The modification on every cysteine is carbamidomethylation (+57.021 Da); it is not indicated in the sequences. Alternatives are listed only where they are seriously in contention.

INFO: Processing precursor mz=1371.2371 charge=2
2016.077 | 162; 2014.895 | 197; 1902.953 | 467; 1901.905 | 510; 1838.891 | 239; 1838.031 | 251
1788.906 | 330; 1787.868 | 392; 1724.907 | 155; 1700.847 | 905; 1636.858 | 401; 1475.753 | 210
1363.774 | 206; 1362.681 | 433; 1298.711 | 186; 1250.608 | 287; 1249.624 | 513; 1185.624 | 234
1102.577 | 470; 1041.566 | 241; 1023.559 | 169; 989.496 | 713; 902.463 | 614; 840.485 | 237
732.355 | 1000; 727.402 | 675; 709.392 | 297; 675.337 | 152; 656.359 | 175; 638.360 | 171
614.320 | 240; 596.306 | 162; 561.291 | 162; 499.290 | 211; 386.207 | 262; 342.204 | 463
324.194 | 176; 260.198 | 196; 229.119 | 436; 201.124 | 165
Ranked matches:
1. EVILSGGAINSPQLLM(+15.99)LSGIGNADDLK, almost certain
Mods: oxidation on M16; Calculated monoisotopic mass: 2740.4317 Da; Explained intensity: 56%; Precursor neutral mass: 2740.460 Da
Matched peaks:
y2 +LK 260.198
y5 +ADD 561.291
y6 +N 675.337
y7 +G 732.355
y9 +GI 902.463
y10 +S 989.496
y11 +L 1102.577
y12 +M(+15.99) 1249.624
b2 +EV 229.119
b3 +I 342.204
b7 656.359
b8 +A 727.402
b9 +I 840.485
b11 +NS 1041.566
y12-CH4SO 1185.624
b3-H2O 324.194
b7-H2O 638.360
b8-H2O 709.392
b11-H2O 1023.559
a2 201.124
internal AINS 386.207

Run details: Biological source: Homo sapiens. The sample: material: kidney biopsy, formalin-fixed paraffin-embedded; clinical group: focal segmental glomerulosclerosis (children). The digestion used trypsin. Spectra were recorded on Q Exactive HF using HCD fragmentation.